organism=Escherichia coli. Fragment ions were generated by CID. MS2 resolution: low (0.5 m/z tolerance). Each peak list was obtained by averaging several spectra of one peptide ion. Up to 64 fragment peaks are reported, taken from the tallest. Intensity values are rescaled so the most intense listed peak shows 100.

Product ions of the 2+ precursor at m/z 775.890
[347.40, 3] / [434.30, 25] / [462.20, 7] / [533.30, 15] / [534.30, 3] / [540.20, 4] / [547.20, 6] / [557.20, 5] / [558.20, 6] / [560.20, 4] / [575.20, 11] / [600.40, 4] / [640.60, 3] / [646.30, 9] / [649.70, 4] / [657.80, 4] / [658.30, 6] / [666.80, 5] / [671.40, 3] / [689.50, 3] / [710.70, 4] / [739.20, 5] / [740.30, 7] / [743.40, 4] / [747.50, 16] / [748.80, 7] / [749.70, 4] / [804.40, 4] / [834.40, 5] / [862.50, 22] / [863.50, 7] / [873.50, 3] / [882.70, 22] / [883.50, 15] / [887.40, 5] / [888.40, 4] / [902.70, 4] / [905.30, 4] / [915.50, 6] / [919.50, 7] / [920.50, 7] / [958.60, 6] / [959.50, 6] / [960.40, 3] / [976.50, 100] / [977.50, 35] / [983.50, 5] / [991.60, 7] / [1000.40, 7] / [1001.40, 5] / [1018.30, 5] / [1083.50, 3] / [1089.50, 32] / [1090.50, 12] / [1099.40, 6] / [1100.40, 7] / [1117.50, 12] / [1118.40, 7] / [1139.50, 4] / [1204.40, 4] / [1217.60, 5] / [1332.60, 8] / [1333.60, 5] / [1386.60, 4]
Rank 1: SMDQINDTLVSSIK [confident]
PTMs: none; Molecular formula: C64H111N17O25S; Theoretical neutral mass: 1549.7658 Da; Protein match: High-affinity gluconate transporter (gntT, P39835); Residues: 284-297; Taxon: Escherichia coli; Order not fixed by the main ion series: S1-M2, S12-K14
Annotated peaks:
y9	976.50
y9 M+1	977.50
y10	1089.50
y4	434.30
y8	862.50
y7	747.50
y5	533.30
b10	1117.50
y10 M+1	1090.50
b5	575.20
y6	646.30
y12	1332.60
y8 M+1	863.50
b9-H2O	1000.40
b10-NH3	1100.40
b4	462.20
b10 M+1	1118.40
b5-NH3	558.20
b10-H2O	1099.40
y9-H2O	958.60
a5	547.20
b9	1018.30
b8-H2O	887.40
b5-H2O	557.20
y11	1217.60
y12 M+1	1333.60
b13-H2O	1386.60
b7	804.40
b11	1204.40
b8	905.30
b6-H2O	671.40
y3	347.40
y5 M+1	534.30